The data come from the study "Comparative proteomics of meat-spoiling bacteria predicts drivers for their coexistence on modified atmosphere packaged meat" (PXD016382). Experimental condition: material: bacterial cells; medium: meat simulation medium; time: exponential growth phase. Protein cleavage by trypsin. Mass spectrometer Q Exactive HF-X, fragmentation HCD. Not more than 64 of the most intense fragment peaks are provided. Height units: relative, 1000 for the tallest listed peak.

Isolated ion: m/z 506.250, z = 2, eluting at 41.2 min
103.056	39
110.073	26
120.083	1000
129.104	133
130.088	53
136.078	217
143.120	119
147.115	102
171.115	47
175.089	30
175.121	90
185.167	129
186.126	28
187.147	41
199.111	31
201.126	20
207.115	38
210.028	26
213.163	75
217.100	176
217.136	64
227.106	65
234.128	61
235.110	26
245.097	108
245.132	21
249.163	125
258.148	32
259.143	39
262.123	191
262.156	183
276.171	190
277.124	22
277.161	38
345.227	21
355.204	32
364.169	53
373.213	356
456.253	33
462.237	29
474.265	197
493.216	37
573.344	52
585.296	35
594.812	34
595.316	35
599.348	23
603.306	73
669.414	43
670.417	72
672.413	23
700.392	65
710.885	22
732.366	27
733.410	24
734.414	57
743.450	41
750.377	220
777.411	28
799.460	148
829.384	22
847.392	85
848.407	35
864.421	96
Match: FNFETPEK
Confidence: almost certain, 99%
Formula: C47H66N10O15 | Theoretical neutral mass: 1010.4709 Da | Matched intensity: 54% | Bond coverage: 6 of 7 | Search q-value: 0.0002 | Protein match: DUF1149 domain-containing protein (BTBSAS_40093, A0A1D2KE80) | Precursor neutral mass: 1010.485 Da | Residues the ladder does not order: P6-E7
Peak annotations:
103.056	39 "?"
110.073	26 "?"
120.083	1000 "imm F"
129.104	133 "y1-H2O"
130.088	53 "y1-NH3"
136.078	217 "?"
143.120	119 "?"
147.115	102 "y1"
171.115	47 "TP-CO internal"
175.089	30 "?"
175.121	90 "?"
185.167	129 "?"
186.126	28 "?"
187.147	41 "?"
199.111	31 "TP internal"
201.126	20 "?"
207.115	38 "?"
210.028	26 "?"
213.163	75 "?"
217.100	176 "?"
217.136	64 "?"
227.106	65 "PE internal"
234.128	61 "a2"
235.110	26 "?"
245.097	108 "b2-NH3"
245.132	21 "?"
249.163	125 "?"
258.148	32 "y2-H2O"
259.143	39 "?"
262.123	191 "b2"
262.156	183 "?"
276.171	190 "?"
277.124	22 "FE internal"
277.161	38 "?"
345.227	21 "?"
355.204	32 "y3-H2O"
364.169	53 "?"
373.213	356 "y3"
456.253	33 "y4-H2O"
462.237	29 "?"
474.265	197 "y4"
493.216	37 "?"
573.344	52 "?"
585.296	35 "y5-H2O"
594.812	34 "?"
595.316	35 "?"
599.348	23 "?"
603.306	73 "y5"
669.414	43 "?"
670.417	72 "?"
672.413	23 "?"
700.392	65 "?"
710.885	22 "?"
732.366	27 "y6-H2O"
733.410	24 "?"
734.414	57 "?"
743.450	41 "?"
750.377	220 "y6"
777.411	28 "?"
799.460	148 "?"
829.384	22 "?"
847.392	85 "y7-NH3"
848.407	35 "?"
864.421	96 "y7"